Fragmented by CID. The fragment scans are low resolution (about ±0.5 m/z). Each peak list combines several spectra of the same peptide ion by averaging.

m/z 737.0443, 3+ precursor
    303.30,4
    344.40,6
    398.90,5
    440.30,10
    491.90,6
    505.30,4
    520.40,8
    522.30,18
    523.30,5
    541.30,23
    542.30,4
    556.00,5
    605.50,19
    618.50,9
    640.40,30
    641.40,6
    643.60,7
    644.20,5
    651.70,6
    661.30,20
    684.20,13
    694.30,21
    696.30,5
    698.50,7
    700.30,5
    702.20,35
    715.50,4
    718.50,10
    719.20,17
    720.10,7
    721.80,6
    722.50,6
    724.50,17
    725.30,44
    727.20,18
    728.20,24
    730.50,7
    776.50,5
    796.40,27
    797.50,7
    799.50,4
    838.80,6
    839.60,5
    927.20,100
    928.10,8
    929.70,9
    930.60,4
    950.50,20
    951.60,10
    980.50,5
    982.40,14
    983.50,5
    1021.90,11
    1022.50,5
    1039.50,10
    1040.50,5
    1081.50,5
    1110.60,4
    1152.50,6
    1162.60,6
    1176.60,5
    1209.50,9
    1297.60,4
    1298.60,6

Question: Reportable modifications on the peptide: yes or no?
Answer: Yes, this peptide carries carbamidomethylation on C8.

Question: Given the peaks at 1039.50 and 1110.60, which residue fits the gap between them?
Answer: Spacing 71.10 -> alanine (A), residue mass 71.04.

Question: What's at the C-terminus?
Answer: Arginine, symbol R.

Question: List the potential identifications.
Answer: EVKPGTLC(cam)DVAGWGVVTHAGR (0.99)

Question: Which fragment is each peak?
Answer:
303.30: y3
440.30: y4
520.40: y10 2+
541.30: y5
542.30: y5 iso1
556.00: y11 2+
605.50: y12 2+ or b12-H2O 2+
618.50: y18 3+
640.40: y6
641.40: y6 iso1
661.30: y19 3+
694.30: y20 3+
725.30: b7
727.20: b14-H2O 2+ or b14-NH3 2+
796.40: y8
797.50: y8 iso1
799.50: y15 2+
927.20: y18 2+
982.40: y9 or b9-H2O
1022.50: y10-NH3
1039.50: y10
1081.50: b10-H2O
1110.60: y11
1152.50: b11-H2O
1209.50: y12 or b12-H2O

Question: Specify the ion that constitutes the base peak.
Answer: m/z 927.20 = y18 2+; the last 18 residues (PGTLCDVAGWGVVTHAGR), charge 2+.

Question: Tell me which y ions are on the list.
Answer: y3, y4, y5, y6, y8, y10, y11, y15, y18, y19 and y20.

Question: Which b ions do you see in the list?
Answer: b7.

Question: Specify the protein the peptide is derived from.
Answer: Complement factor D (Cfd, P32038), residues 142 to 162.